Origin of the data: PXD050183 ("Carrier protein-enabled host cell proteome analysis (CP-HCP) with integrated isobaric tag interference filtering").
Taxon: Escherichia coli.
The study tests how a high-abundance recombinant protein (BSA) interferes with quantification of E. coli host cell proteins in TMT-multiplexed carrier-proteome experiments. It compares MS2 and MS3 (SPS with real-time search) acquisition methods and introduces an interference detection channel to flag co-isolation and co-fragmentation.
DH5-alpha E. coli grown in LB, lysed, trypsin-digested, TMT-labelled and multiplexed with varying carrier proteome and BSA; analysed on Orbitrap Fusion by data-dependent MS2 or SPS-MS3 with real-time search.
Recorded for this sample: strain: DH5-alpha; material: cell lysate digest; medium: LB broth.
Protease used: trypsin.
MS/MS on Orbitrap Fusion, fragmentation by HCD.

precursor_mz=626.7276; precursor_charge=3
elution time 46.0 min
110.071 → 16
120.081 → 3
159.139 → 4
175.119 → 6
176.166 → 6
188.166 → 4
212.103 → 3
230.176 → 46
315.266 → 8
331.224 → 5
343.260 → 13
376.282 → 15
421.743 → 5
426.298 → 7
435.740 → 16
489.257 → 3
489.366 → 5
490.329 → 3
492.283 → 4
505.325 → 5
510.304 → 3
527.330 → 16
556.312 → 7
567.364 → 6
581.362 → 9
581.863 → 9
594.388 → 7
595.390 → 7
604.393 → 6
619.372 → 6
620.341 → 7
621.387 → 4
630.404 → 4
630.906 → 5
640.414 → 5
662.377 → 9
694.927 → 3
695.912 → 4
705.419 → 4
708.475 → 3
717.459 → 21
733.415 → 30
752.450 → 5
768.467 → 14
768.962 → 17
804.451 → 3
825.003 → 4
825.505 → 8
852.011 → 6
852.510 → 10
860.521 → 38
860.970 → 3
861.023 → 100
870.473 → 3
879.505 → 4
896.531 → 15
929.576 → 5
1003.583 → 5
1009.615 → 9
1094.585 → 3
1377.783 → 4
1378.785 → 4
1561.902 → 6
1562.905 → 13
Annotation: 376.282 is y(1)+, 489.366 is y(2)+, 717.459 is y(4)+, 630.404 is y(7)++, 694.927 is y(8)++, 768.467 is y(9)++, 343.260 is b(1)+, 490.329 is b(2)+, 619.372 is b(3)+, 804.451 is b(5)+, 581.362 is b(6)++, 315.266 is a(1)+, 120.081 is immonium F, 581.863 is b(6)++ isotope, 630.906 is y(7)++ isotope, 768.962 is y(9)++ isotope
ID: [TMT6plex]-IFEANK[TMT6plex]PMLK[TMT6plex]
Match confidence: 98%
Modifications: a TMT 6/10/11-plex tag on the N-terminus, a TMT 6/10/11-plex tag on K6 and a TMT 6/10/11-plex tag on K10; Chemical formula: C79[13C]12H151N16[15N]3O20S; Monoisotopic mass: 1877.1417 Da; Mass error: +10.2 ppm; Share of listed intensity explained: 22%; Backbone bonds with an ion: 7 of 9; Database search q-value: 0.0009; Source protein: Potassium binding protein Kbp (kbp, P0ADE6); Measured neutral mass: 1877.161 Da